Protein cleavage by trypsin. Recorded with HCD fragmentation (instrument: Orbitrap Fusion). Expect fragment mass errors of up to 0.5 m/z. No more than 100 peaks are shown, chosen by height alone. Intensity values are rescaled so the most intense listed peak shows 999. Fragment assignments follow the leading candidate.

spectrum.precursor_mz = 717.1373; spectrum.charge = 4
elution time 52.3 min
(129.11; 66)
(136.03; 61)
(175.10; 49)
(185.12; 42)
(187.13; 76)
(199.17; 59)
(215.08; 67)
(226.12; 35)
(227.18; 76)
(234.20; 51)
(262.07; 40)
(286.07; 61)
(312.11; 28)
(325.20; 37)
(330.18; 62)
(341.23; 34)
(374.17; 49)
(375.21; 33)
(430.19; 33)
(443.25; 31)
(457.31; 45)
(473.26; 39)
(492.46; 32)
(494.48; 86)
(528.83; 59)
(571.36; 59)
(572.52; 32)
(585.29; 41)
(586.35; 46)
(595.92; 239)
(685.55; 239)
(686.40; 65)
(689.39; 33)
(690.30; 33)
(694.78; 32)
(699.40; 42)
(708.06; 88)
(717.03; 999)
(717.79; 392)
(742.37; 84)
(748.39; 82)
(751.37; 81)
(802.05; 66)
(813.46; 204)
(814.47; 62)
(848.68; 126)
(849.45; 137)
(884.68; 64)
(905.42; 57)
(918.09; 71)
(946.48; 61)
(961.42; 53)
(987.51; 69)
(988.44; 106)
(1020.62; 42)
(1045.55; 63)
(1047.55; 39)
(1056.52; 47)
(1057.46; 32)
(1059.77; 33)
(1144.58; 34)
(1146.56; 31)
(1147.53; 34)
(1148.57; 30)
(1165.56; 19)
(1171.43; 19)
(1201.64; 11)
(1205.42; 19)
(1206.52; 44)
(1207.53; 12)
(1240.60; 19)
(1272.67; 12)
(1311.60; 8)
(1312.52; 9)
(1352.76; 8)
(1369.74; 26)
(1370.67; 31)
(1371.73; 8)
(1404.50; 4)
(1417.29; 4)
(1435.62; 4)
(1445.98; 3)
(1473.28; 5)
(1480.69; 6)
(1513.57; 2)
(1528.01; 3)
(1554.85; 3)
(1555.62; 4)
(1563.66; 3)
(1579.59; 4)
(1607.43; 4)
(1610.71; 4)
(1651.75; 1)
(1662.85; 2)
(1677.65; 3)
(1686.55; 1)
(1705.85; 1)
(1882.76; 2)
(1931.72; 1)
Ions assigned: 175.10 y1+, 187.13 a2+, 215.08 b2+, 312.11 b3-H2O+, 330.18 b3+, 430.19 y4+, 443.25 b4+, 528.83 b9++, 571.36 b5+, 585.29 b10++, 685.55 y12++, 689.39 y6+, 699.40 b6+, 742.37 y13++, 813.46 y15++, 849.45 y16++, 884.68 y24+++, 905.42 y17++, 946.48 y8+, 1045.55 y9+, 1056.52 b9+, 1057.46 b9+ 13C, 1144.58 y10+, 1240.60 b11+, 1272.67 y11+, 1311.60 b12+, 1352.76 y12-NH3+, 1369.74 y12+, 1554.85 y14+
Sequence: LTDLQQKDNLAAANPQVVKEMQGVVR - 99%
Elemental formula: C122H209N37O40S; Precursor error: +0.8 ppm; Intensity explained: 30%; Bond coverage: 18 of 25; Measured neutral mass: 2864.520 Da; Order not shown by the fragments: L1-T2, K7-N9, K19-E20, M21-Q22, G23-V25